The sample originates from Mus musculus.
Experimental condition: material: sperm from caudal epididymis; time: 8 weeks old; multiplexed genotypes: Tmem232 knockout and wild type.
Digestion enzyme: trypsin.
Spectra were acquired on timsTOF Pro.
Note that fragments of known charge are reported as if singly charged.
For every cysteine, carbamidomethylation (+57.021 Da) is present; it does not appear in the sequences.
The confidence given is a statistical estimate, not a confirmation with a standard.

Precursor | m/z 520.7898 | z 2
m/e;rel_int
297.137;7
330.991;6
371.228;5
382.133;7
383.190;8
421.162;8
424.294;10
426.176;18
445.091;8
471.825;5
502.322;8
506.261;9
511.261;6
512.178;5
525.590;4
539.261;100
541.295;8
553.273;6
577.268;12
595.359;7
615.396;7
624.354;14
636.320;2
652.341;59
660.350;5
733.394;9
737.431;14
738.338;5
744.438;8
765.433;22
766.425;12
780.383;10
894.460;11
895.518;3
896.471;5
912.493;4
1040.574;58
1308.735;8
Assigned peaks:
y4 502.322
y8 912.493
b5 539.261
b6 +I 652.341
b7 +L 765.433
b8 +E 894.460
y3-H2O 371.228
a5 511.261
a7 737.431
prec 1040.574
Likeliest peptide: KHADSILEK - moderate